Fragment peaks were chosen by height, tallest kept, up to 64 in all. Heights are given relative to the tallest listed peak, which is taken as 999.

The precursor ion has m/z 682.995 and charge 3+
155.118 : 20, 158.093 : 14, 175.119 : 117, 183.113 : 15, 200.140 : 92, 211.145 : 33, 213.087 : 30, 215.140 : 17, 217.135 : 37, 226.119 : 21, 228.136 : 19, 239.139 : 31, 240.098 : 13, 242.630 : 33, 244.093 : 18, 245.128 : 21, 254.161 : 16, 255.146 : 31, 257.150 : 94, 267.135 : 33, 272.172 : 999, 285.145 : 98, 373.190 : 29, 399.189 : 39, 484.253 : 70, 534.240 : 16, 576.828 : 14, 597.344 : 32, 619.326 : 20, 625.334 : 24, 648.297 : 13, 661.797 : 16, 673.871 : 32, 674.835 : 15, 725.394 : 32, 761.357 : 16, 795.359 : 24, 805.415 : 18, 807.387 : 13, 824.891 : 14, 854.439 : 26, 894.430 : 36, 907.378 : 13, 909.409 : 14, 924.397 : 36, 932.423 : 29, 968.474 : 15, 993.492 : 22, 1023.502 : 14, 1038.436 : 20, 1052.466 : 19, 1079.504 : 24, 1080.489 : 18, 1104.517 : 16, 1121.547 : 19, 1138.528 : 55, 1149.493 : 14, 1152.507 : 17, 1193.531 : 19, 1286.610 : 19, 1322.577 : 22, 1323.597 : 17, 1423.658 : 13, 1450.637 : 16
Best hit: [Acetyl]-LENPQHGNFNEQLPDPR
Reliability: 0.85
Molecular formula: C88H131N27O30
Intensity explained: 71%
Bonds covered: 11 of 16
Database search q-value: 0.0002
Fragment matches: {"y1+": 175.119, "y2+": 272.172, "y4+": 484.253, "y4++": 242.630, "y5+": 597.344, "y6+": 725.394, "y7+": 854.439, "y8+": 968.474, "y11+": 1286.610, "y14++": 824.891, "b2+": 285.145, "b3+": 399.189, "b6+": 761.357, "b8+": 932.423, "b9+": 1079.504, "b10+": 1193.531, "b11+": 1322.577, "b11++": 661.797, "b12+": 1450.637, "y1-NH3+": 158.093, "y2-H2O+": 254.161, "y2-NH3+": 255.146, "b2-H2O+": 267.135, "a2+": 257.150, "int. LP": 211.145, "int. PD": 213.087, "int. PQ": 226.119, "int. EN": 244.093, "int. PQHGN": 534.240}

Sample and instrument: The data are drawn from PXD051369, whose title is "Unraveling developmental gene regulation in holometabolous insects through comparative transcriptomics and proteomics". The analysed material came from Bombyx mori. Sample details: material: whole animal; time: pupa, day 3 post-pupation; stage: pupa. Digestion of the proteins employed trypsin. The mass spectrometer used was Orbitrap Exploris 480, with HCD as the fragmentation method.